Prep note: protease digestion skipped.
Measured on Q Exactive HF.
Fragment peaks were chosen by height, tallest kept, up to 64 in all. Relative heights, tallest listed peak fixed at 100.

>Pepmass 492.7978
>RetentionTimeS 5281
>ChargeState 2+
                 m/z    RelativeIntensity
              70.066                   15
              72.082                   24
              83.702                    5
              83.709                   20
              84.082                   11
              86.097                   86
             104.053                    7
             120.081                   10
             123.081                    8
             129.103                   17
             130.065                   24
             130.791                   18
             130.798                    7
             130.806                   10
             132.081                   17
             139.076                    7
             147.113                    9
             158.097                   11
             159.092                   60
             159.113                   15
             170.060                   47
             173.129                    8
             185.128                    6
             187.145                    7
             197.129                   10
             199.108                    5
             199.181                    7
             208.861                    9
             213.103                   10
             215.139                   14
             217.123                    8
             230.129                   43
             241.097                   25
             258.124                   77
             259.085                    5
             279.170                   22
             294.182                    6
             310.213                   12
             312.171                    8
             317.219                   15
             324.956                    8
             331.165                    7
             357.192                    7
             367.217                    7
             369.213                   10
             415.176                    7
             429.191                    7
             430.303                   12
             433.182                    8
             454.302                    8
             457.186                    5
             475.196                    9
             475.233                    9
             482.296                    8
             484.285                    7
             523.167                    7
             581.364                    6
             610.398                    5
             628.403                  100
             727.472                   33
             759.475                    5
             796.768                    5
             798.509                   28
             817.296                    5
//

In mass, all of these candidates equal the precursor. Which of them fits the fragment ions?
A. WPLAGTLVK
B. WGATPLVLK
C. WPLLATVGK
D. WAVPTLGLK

D

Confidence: very high
Matched peaks: 147.11 -> y1 | 317.22 -> y3 | 430.30 -> y4 | 628.40 -> y6 | 727.47 -> y7 | 798.51 -> y8 | 258.12 -> b2 | 357.19 -> b3 | 129.10 -> y1-H2O | 610.40 -> y6-H2O | 230.13 -> a2 | 484.29 -> prec-NH3++ | 187.15 -> internal TL-CO | 197.13 -> internal VP | 199.11 -> internal PT | 215.14 -> internal TL | 369.21 -> internal AVPT | 482.30 -> internal PTLGL | 70.07 -> immonium P | 72.08 -> immonium V | 84.08 -> immonium K-NH3 | 86.10 -> immonium L/I | 159.09 -> immonium W